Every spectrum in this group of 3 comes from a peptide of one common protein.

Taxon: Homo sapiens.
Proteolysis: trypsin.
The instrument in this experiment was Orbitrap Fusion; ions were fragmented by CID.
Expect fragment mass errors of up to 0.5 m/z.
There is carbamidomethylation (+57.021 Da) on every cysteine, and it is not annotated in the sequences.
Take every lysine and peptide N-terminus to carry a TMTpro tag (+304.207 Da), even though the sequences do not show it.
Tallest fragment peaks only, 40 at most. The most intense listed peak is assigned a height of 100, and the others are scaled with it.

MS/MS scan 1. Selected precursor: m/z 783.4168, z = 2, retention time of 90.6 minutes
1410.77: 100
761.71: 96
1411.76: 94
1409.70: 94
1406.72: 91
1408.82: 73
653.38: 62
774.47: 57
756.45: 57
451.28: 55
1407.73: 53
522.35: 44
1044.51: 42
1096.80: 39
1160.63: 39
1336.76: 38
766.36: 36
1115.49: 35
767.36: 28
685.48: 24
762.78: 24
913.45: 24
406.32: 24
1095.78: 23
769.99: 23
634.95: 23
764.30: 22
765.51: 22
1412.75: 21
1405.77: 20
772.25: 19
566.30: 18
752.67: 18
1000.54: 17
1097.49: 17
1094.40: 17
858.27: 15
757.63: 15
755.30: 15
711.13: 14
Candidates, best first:
- TCSMPYAK (prob. 99%)
Ion assignments:
653.38,b3
774.47,prec-H2O(2+)
451.28,y1
522.35,y2
1044.51,b6
1160.63,y7
766.36,b4-H2O
1115.49,b7
685.48,y3
913.45,y5
406.32,b1
566.30,b2
1000.54,y6
1097.49,b7-H2O

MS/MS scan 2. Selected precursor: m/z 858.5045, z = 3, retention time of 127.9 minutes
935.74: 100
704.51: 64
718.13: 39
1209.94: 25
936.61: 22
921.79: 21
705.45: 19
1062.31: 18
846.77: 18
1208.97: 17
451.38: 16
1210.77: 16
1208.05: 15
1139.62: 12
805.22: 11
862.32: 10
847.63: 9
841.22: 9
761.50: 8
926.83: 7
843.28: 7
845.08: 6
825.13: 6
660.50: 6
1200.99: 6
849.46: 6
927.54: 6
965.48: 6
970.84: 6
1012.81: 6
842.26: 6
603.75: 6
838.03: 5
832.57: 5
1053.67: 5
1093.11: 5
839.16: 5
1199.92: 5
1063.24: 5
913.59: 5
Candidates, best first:
- LKELNLDSSNFPGVK (prob. 99%)
Ion assignments:
935.74,b11(2+)
704.51,y4
718.13,b7(2+)
705.45,y4 M+1
1062.31,b14(2+)
451.38,y1
1139.62,y8
805.22,b9(2+)
862.32,b10(2+) or y13(2+)
761.50,b8(2+)
660.50,b6(2+)
965.48,y6
1012.81,b13(2+)
832.57,b2-H2O

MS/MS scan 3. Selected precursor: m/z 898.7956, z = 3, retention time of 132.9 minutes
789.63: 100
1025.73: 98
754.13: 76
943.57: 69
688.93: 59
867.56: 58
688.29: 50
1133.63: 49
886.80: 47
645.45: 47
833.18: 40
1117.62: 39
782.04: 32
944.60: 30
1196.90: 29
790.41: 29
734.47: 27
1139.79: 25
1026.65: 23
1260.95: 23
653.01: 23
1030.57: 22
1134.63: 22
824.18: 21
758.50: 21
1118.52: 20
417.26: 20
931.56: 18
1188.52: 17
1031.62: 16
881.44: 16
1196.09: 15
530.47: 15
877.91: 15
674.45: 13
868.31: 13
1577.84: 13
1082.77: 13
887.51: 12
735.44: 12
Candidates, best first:
- QLQGSIEDEAMASSGQIDLLER (prob. 99%)
Ion assignments:
789.63,b12(2+)
1025.73,b17(2+)
754.13,b11(2+)
943.57,y8
867.56,b14-H2O(2+)
645.45,y5
833.18,b13(2+)
1117.62,y10
944.60,y8 M+1
1139.79,b19(2+)
1260.95,b21(2+)
653.01,b9(2+)
1030.57,y9
824.18,b13-H2O(2+)
758.50,y6
1118.52,y10 M+1
417.26,y3
931.56,b6
1031.62,y9 M+1
1196.09,b20(2+)
530.47,y4
674.45,b3
1577.84,b12

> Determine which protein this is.
Adenomatous polyposis coli protein (APC, P25054).